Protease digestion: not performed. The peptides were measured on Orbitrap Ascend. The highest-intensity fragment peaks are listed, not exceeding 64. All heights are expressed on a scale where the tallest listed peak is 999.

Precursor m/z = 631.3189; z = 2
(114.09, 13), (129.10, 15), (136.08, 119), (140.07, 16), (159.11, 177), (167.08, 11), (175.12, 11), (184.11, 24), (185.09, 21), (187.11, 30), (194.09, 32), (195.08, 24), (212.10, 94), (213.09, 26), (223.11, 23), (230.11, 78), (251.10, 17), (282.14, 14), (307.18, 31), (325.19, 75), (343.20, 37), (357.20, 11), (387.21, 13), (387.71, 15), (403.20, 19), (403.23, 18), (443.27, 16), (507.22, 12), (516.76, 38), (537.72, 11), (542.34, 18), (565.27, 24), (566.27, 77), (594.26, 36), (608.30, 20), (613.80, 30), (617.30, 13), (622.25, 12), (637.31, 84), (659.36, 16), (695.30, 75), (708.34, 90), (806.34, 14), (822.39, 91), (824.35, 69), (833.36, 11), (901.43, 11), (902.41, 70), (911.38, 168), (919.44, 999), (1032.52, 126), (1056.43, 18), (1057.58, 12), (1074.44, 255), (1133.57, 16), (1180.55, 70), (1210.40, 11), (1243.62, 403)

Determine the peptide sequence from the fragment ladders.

With m/z 631.3189 and charge 2+, the precursor has a neutral mass of 1260.623 Da.

y-ion series, C-terminus onward, starting at 19.018 (water plus a proton):
y1 175.12: +156.10 = R
y3 403.20: +228.08 = a gap that fits M + P, or N + N (order open)
y4 566.27: +163.07 = Y
y5 637.31: +71.04 = A
y6 708.34: +71.03 = A
y7 822.39: +114.05 = N
y8 919.44: +97.05 = P
y9 1032.52: +113.08 = L/I
y10 1133.57: +101.05 = T
How far from the last y ion to MH+? 128.06 = Q

Starting from a proton (1.007), the b series reads from the N-terminus:
b2 230.11: +229.10 = a gap that fits Q + T (order open)
b3 343.20: +113.09 = L/I

The steps fix QTLPNAAY[gap 228.08]R, where a mass stands for residues that they leave open. L is written for L/I.

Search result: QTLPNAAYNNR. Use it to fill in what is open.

NN weighs 228.086, for the gap of 228.08.
Peptide mass: 1260.621 Da (calculated).

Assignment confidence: secure, 99%
Matched peaks: 175.12 is y1 | 403.20 is y3 | 566.27 is y4 | 637.31 is y5 | 708.34 is y6 | 822.39 is y7 | 919.44 is y8 | 1032.52 is y9 | 516.76 is y9^2 | 1133.57 is y10 | 230.11 is b2 | 343.20 is b3 | 902.41 is y8-NH3 | 212.10 is b2-H2O | 213.09 is b2-NH3 | 325.19 is b3-H2O | 608.30 is b6-NH3 | 136.08 is imm. Y
Probable co-eluting peptide: SVYSETSNMDK, 2+, precursor 630.78. Ions: 187.11 is b2 | 507.22 is y4 | 594.26 is y5 | 695.30 is y6 | 824.35 is y7 | 911.38 is y8 | 1074.44 is y9